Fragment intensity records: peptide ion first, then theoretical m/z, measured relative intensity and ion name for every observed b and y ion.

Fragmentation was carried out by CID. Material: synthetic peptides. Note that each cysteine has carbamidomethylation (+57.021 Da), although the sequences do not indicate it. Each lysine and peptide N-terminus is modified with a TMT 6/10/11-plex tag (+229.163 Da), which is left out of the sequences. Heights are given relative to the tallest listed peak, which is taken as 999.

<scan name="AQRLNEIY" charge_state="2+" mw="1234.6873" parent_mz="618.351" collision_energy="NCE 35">
<mzs>295.165 301.207 349.729 406.751 429.266 471.272 527.814 538.251 585.367 698.451 807.436 812.494 935.495 941.537 1054.621</mzs>
<intensities>20 30 10 100 30 999 460 10 40 10 20 20 40 70 30</intensities>
<assignment>"y2" "b1" "b4(2+)" "b5(2+)" "b2" "b6(2+)" "b7(2+)" "y4" "b3" "b4" "y6" "b5" "y7" "b6" "b7"</assignment>
</scan>

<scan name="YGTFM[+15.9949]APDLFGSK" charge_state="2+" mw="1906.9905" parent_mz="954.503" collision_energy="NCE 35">
<mzs>376.276 393.234 450.255 463.308 520.329 551.303 667.398 698.371 780.482 845.406 895.509 916.444 992.561 1063.599 1128.523 1210.634 1241.607 1357.702 1388.676 1445.697 1458.750 1515.771 1532.729</mzs>
<intensities>100 110 70 70 260 150 170 190 999 210 60 300 649 300 559 120 80 90 130 30 30 150 60</intensities>
<assignment>"y1" "b1" "b2" "y2" "y3" "b3" "y4" "b4" "y5" "b5" "y6" "b6" "y7" "y8" "b8" "y9" "b9" "y10" "b10" "b11" "y11" "y12" "b12"</assignment>
</scan>

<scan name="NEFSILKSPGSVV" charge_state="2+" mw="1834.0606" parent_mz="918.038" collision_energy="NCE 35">
<mzs>344.213 458.261 473.256 545.293 620.324 645.895 689.411 707.356 737.937 766.448 809.964 820.440 859.498 902.551 933.524 1015.635 1128.719 1215.751 1290.782 1362.819 1377.814 1491.862</mzs>
<intensities>50 80 200 50 120 649 480 220 20 220 999 250 799 210 180 250 70 120 210 130 200 40</intensities>
<assignment>"b1" "y5" "b2" "y6" "b3" "b7(2+)" "b8(2+)" "b4" "b9(2+)" "b10(2+)" "b11(2+)" "b5" "b12(2+)" "y7" "b6" "y8" "y9" "y10" "b7" "y11" "b8" "y12"</assignment>
</scan>

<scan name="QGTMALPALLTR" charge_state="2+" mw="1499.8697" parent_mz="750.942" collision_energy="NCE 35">
<mzs>276.167 358.229 389.251 415.250 502.335 516.298 543.821 573.372 647.338 670.425 718.376 783.509 831.460 854.546 928.512 985.586 999.549 1086.634 1112.634 1143.655 1225.718 1326.765</mzs>
<intensities>20 290 40 120 40 200 10 30 260 589 609 180 999 280 20 260 210 160 190 739 130 130</intensities>
<assignment>"y2" "b1" "y3" "b2" "y4" "b3" "y10(2+)" "y5" "b4" "y6" "b5" "y7" "b6" "y8" "b7" "y9" "b8" "y10" "b9" "y11" "b10" "b11"</assignment>
</scan>

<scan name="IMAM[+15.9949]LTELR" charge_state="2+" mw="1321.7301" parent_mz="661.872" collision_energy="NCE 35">
<mzs>288.203 343.254 980.490 1035.542</mzs>
<intensities>999 333 333 666</intensities>
<assignment>"y2" "b1" "y8" "b7"</assignment>
</scan>

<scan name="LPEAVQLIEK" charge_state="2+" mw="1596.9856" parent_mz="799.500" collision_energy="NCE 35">
<mzs>343.254 376.276 440.307 505.318 569.350 618.402 628.377 640.387 731.486 739.455 859.545 867.514 958.613 980.598 1029.651 1093.682 1158.693 1222.724 1255.746</mzs>
<intensities>380 150 10 200 120 150 80 90 140 140 140 90 100 90 120 100 20 110 999</intensities>
<assignment>"b1" "y1" "b2" "y2" "b3" "y3" "y9(2+)" "b4" "y4" "b5" "y5" "b6" "y6" "b7" "y7" "b8" "y8" "b9" "y9"</assignment>
</scan>

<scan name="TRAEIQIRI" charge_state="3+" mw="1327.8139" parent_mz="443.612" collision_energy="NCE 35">
<mzs>132.102 201.147 244.163 265.176 279.682 288.203 321.719 331.218 344.203 386.240 400.745 401.287 421.758 464.774 487.319 499.809 521.316 529.346 558.356 599.367 642.430 771.472 842.509 928.541</mzs>
<intensities>21 42 187 104 62 291 42 125 749 125 250 520 354 999 21 62 708 811 21 104 437 42 62 42</intensities>
<assignment>"y1" "y3(2+)" "b2(2+)" "y4(2+)" "b3(2+)" "y2" "y5(2+)" "b1" "b4(2+)" "y6(2+)" "b5(2+)" "y3" "y7(2+)" "b6(2+)" "b2" "y8(2+)" "b7(2+)" "y4" "b3" "b8(2+)" "y5" "y6" "y7" "b6"</assignment>
</scan>

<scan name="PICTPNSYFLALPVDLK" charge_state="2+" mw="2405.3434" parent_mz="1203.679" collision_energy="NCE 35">
<mzs>376.276 440.307 489.360 600.338 604.387 701.385 703.455 800.508 912.481 913.592 984.029 984.629 999.513 1097.713 1162.576 1244.782 1309.645 1407.845 1422.729 1493.766 1494.877 1606.850 1608.920 1705.973 1802.971 1807.020 1917.998 1967.051</mzs>
<intensities>110 80 490 150 140 250 20 999 70 320 10 210 80 130 200 130 200 40 250 490 300 699 50 230 60 50 250 50</intensities>
<assignment>"y1" "b2" "y2" "b3" "y3" "b4" "y4" "y5" "b6" "y6" "y15(2+)" "y7" "b7" "y8" "b8" "y9" "b9" "y10" "b10" "b11" "y11" "b12" "y12" "y13" "b14" "y14" "b15" "y15"</assignment>
</scan>